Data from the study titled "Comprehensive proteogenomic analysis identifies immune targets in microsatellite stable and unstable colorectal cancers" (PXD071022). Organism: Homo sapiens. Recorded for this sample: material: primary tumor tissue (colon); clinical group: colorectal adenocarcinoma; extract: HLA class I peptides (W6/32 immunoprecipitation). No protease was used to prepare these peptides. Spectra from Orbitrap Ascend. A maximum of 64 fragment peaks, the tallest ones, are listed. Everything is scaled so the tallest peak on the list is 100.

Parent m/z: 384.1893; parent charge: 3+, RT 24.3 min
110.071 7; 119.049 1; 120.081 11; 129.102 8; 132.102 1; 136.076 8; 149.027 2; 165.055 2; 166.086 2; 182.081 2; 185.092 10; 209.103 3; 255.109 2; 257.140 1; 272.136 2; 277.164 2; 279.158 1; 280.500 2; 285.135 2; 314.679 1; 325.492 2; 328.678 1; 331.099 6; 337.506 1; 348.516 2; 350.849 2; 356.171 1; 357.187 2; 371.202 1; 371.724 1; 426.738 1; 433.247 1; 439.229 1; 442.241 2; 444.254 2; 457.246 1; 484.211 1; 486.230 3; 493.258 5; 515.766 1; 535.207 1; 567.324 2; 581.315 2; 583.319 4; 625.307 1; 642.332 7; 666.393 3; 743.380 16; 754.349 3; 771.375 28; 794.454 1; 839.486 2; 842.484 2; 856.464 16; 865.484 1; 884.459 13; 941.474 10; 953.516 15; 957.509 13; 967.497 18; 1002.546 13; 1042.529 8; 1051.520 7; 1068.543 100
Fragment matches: b2 (272.136), b3 (371.202), b4 (486.230), b5 (642.332), b6 (771.375), b7 (884.459), b8++ (493.258), b2-NH3 (255.109), b5-NH3 (625.307), b6-NH3 (754.349), b8-H2O (967.497), a6 (743.380), a7 (856.464)
Sequence: DRVDREITM[Oxidation] (0.99)
Modified residues: oxidation on M9
Elemental formula: C45H79N15O18S
Bonds covered: 7 of 8
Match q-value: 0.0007
Source protein: Nuclear receptor corepressor 2 (NCOR2, Q9Y618)
Location: 177-185
Taxon: Homo sapiens
Neutral mass: 1149.546 Da
Residues whose order the peaks leave open: D1-R2